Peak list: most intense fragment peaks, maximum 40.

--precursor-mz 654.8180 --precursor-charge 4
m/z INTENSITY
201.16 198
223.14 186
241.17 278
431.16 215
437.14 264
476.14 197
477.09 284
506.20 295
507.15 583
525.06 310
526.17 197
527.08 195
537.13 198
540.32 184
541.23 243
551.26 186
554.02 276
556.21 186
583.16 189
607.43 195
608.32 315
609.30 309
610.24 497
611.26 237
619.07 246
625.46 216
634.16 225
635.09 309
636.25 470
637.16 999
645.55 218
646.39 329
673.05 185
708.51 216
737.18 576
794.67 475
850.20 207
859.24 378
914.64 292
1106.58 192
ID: QKPDGVFQEDGPVIHQEM[Dioxidation]IGGFR, 40%; else anything else, 60%
Neutral mass: 2615.243 Da
Peak assignments:
554.02: y9++
607.43: b6-H2O
608.32: b6-NH3
625.46: b6
708.51: y12++
737.18: y13++
794.67: y14++
859.24: y15++
1106.58: y9

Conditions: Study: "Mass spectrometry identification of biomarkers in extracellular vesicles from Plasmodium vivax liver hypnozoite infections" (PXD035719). Sample details: material: plasma extracellular vesicles. Digestion was done with trypsin. These are HCD spectra acquired on Orbitrap Fusion Lumos. Fragment masses are of low resolution, good to about 0.5 m/z.